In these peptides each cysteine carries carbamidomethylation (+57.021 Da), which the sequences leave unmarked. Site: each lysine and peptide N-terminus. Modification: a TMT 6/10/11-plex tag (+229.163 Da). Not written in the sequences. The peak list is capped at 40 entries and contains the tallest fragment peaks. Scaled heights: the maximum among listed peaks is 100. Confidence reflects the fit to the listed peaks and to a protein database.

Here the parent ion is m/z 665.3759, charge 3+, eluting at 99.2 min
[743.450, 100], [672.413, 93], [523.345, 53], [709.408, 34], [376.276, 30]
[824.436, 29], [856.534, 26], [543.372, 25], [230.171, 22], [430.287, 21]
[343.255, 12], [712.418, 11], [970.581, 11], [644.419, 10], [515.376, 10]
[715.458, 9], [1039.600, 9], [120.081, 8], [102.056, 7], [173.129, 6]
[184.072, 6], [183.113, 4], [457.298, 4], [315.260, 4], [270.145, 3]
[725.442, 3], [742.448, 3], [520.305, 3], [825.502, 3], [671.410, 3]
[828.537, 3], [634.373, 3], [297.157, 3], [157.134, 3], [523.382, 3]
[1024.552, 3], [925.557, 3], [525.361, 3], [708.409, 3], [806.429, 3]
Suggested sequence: LSIEALNSLDGEFK
Probability: 99%
Next best: none
Modifications: only the fixed ones | Formula: C84[13C]8H150N18[15N]2O28 | Matched intensity: 90% | Measured neutral mass: 1993.106 Da | Order not shown by the fragments: S8-L9, G11-E12
Ion assignments: 743.450: b5; 672.413: b4; 523.345: y2; 709.408: y4; 376.276: y1; 824.436: y5; 856.534: b6; 543.372: b3; 230.171: whole tag; 430.287: b2; 343.255: b1; 970.581: b7; 644.419: a4; 515.376: a3; 715.458: a5; 1039.600: b8-H2O; 120.081: imm F; 102.056: imm E; 315.260: a1; 725.442: b5-H2O; 828.537: a6; 634.373: y3-H2O; 1024.552: y7; 525.361: b3-H2O; 806.429: y5-H2O

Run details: This sample is of Danio rerio origin. Conditions of this sample: material: liver; time: 21 days exposure. Cleavage enzyme: trypsin. These spectra were measured on Q Exactive.